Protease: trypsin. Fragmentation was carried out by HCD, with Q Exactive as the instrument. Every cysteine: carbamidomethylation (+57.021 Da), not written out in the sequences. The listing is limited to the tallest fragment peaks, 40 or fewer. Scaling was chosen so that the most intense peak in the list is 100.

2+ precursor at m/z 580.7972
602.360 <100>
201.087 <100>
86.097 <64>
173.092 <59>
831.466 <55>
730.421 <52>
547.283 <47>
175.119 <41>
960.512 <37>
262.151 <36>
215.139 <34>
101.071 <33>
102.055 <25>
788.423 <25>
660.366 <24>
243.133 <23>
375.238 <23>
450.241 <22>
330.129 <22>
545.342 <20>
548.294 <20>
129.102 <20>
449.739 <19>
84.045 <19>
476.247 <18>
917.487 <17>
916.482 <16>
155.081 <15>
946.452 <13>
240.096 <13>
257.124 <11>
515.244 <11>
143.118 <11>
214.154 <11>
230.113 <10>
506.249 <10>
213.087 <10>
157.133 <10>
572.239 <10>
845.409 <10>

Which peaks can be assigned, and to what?
602.36,y6
201.09,b2
86.10,Imm-L/I
173.09,a2
831.47,y8
730.42,y7
175.12,y1
960.51,y9
262.15,y2
101.07,Imm-Q
102.06,Imm-E
375.24,y3
330.13,b3
545.34,y5
84.05,Imm-E-H2O
230.11,int. TQ

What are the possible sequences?
AEQ[Deamidated]TQGGLISR
Estimated probability: 0.99